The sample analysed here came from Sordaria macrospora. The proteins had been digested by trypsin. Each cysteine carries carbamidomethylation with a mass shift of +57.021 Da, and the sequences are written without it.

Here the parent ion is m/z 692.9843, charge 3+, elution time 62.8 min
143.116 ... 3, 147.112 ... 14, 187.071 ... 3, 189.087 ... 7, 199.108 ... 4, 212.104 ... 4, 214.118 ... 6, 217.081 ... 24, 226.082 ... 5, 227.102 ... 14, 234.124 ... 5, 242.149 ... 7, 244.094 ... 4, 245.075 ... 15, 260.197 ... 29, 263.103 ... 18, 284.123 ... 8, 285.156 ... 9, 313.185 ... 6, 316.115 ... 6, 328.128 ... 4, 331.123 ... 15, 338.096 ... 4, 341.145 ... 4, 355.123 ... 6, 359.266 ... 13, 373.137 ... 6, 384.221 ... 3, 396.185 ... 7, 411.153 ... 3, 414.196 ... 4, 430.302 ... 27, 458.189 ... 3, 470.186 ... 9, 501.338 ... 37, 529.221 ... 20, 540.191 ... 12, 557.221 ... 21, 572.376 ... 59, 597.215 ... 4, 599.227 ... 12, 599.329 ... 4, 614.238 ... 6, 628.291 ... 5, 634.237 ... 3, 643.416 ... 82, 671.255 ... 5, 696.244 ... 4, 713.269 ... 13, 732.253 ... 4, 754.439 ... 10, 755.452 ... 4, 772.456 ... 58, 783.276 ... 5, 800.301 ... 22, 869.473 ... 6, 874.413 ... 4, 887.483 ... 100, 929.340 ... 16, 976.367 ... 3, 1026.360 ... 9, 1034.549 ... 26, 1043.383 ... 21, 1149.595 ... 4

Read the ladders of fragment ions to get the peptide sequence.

The precursor has m/z 692.9843 and charge 3+, which gives a neutral mass of 2075.931 Da.

From a start of water plus a proton (19.018), the y ions read from the C-terminal end:
y1 147.112: +128.094 = K
y2 260.197: +113.085 = L/I
y3 359.266: +99.069 = V
y4 430.302: +71.036 = A
y5 501.338: +71.036 = A
y6 572.376: +71.038 = A
y7 643.416: +71.040 = A
y8 772.456: +129.040 = E
y9 887.483: +115.027 = D
y10 1034.549: +147.066 = F
Delta (MH+ - last y): 1042.39 = an unread stretch

b ladder as read from the N-terminus, with a proton (1.007) as the base:
b2 217.081: +216.074 = possibly D + T, or E + S
b3 331.123: +114.042 = N
b5 557.221: +226.098 = possibly E + P
b6 614.238: +57.017 = G
b7 671.255: +57.017 = G
b8 800.301: +129.046 = E
b9 929.340: +129.039 = E
b10 1043.383: +114.043 = N

What the steps support is [216.074]N[226.098]GGEENFDEAAAAVLK; they leave the rest open. Any L could be I.

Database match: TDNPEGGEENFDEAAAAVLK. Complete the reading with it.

216.074 Da is TD, whose residues add up to 216.075.
226.098 Da is PE, whose residues add up to 226.095.
The peptide's calculated mass is 2075.928 Da.

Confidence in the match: 0.99
Fragment matches: 147.112 y1 | 187.071 internal EG | 189.087 a2 | 199.108 internal PE-CO | 212.104 internal NP | 214.118 internal AAA | 217.081 b2 | 226.082 internal EN-H2O | 227.102 internal PE | 242.149 internal AAV | 244.094 internal EN | 245.075 internal DE | 260.197 y2 | 263.103 internal FD | 284.123 internal PEG | 285.156 internal AAAA | 313.185 internal AAAV | 316.115 internal GEE | 331.123 b3 | 341.145 internal NPE | 355.123 internal EEN-H2O | 359.266 y3 | 373.137 internal EEN | 411.153 b4-NH3 | 430.302 y4 | 470.186 internal PEGGE | 501.338 y5 | 529.221 a5 | 540.191 b5-NH3 | 557.221 b5 | 572.376 y6 | 597.215 b6-NH3 | 599.227 internal PEGGEE | 614.238 b6 | 643.416 y7 | 671.255 b7 | 754.439 y8-H2O | 772.456 y8 | 783.276 b8-NH3 | 800.301 b8 | 869.473 y9-H2O | 887.483 y9 | 929.340 b9 | 1026.360 b10-NH3 | 1034.549 y10 | 1043.383 b10